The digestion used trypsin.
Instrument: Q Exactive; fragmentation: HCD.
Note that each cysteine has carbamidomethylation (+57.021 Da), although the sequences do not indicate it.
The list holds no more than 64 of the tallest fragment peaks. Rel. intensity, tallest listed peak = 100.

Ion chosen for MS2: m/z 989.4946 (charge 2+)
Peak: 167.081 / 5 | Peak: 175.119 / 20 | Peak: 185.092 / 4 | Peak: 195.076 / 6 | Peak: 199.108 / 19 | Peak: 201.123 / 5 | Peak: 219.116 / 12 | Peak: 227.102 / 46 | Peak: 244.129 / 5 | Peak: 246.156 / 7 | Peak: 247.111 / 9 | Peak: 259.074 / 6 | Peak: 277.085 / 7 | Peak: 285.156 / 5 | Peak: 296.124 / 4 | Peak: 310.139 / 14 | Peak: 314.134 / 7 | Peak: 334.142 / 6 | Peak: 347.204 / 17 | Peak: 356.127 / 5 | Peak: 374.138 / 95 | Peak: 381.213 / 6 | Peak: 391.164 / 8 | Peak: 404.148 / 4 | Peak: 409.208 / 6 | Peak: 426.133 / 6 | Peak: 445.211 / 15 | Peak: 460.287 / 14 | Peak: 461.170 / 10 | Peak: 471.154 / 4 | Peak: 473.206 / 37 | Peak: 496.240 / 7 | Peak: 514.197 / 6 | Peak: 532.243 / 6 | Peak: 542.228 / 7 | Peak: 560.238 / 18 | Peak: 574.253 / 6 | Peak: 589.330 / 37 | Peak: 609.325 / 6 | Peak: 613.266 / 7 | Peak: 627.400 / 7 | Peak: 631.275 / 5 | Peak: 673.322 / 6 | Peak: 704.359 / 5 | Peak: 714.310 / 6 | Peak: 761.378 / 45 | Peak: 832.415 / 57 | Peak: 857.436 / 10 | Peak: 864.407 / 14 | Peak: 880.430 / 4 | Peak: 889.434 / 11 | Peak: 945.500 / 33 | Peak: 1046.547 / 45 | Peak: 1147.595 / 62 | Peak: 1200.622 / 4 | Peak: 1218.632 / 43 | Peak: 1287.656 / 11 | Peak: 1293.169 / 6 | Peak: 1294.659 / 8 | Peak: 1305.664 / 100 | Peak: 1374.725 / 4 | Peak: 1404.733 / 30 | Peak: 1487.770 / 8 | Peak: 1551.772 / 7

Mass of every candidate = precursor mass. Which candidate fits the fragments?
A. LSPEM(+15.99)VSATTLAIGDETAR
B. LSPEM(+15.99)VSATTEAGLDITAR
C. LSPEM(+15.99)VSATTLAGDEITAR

C

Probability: 99%
Explained peaks: 1305.66 y13, 374.14 int. PEM(+15.99), 1147.60 y11, 832.42 y8, 227.10 int. PE, 1046.55 y10, 761.38 y7, 1218.63 y12, 589.33 y5, 473.21 int. PEM(+15.99)V, 945.50 y9, 1404.73 y14, 175.12 y1, 199.11 int. PE-CO, 560.24 int. PEM(+15.99)VS, 347.20 y3, 460.29 y4, 219.12 int. M(+15.99)V-CO, 1287.66 y13-H2O, 889.43 y17++, 857.44 y17-CH4SO++, 461.17 int. SPEM(+15.99), 247.11 int. M(+15.99)V, 1487.77 y15-CH4SO, 277.09 int. EM(+15.99), 246.16 y2, 314.13 int. SPE, 1551.77 y15, 334.14 int. M(+15.99)VS, 409.21 b4-H2O, 259.07 int. EM(+15.99)-H2O, 673.32 b6, 609.33 b6-CH4SO, 574.25 b5, 631.28 int. PEM(+15.99)VSA, 356.13 int. PEM(+15.99)-H2O, 167.08 int. SP-H2O, 201.12 b2, 704.36 y6, 185.09 int. SP, 1200.62 y12-H2O, 880.43 y17-H2O++, 296.12 int. SPE-H2O